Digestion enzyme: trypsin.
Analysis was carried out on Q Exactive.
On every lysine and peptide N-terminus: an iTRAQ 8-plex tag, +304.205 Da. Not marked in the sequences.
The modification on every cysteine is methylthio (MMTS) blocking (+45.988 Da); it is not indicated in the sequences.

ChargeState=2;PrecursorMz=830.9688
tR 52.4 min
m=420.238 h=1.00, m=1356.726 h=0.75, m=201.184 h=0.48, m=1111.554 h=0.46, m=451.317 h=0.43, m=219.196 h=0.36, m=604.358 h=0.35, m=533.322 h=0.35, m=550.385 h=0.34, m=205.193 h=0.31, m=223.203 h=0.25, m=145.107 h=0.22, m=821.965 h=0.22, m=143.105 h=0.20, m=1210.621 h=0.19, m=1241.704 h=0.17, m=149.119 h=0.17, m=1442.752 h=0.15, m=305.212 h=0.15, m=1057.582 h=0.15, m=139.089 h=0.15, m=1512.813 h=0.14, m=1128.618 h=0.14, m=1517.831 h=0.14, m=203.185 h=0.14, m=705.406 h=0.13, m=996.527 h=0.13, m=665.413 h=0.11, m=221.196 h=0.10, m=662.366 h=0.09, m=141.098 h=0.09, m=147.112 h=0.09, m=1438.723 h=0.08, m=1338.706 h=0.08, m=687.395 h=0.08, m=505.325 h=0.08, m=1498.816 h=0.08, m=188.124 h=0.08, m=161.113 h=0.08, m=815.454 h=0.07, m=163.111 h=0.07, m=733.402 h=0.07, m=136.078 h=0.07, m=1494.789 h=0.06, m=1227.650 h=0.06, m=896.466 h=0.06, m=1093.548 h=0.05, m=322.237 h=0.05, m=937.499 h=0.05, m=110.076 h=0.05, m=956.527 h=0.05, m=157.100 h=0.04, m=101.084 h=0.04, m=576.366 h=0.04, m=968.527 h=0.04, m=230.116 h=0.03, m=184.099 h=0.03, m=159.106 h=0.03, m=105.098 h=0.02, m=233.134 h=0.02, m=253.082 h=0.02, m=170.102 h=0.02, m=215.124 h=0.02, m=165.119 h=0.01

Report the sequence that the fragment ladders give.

The precursor m/z of 830.9688 at charge 2+ translates to a neutral mass of 1659.923 Da.

The y series is read from the C-terminus and starts from water plus a proton (19.018):
y1 451.317: +432.299 = K(+304.21)
y2 550.385: +99.068 = V
y3 665.413: +115.028 = D
y5 956.527: +291.114 = a gap that may be Q + Y (this step gives no order)
y6 1057.582: +101.055 = T
y7 1128.618: +71.036 = A
y8 1241.704: +113.086 = L/I
From the final y ion to the whole peptide (MH+): 419.23 = D with the terminal +304.21

b-ion series, N-terminus onward, starting at 1.007 (a proton):
b1 420.238: +419.231 = D with the terminal +304.21
b2 533.322: +113.084 = L/I
b3 604.358: +71.036 = A
b4 705.406: +101.048 = T
b6 996.527: +291.121 = a gap that may be Q + Y (this step gives no order)
b7 1111.554: +115.027 = D
b8 1210.621: +99.067 = V
Remaining mass between the last b ion and MH+ - H2O: 432.30 = K(+304.21)

Putting the steps together: DLAT<291.121>DVK. This is not a full sequence. Read L as L or I.

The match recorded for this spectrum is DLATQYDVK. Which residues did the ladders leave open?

Gap 291.121 -> QY (291.122)
Peptide mass: 1659.929 Da (calculated).

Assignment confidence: 0.99
Ion assignments: 305.212 [tag ion]; 420.238 [b1]; 451.317 [y1]; 505.325 [a2]; 533.322 [b2]; 550.385 [y2]; 576.366 [a3]; 604.358 [b3]; 665.413 [y3]; 687.395 [b4-H2O]; 705.406 [b4]; 815.454 [b5-H2O]; 821.965 [parent-H2O++]; 956.527 [y5]; 968.527 [a6]; 996.527 [b6]; 1057.582 [y6]; 1093.548 [b7-H2O]; 1111.554 [b7]; 1128.618 [y7]; 1210.621 [b8]; 1241.704 [y8]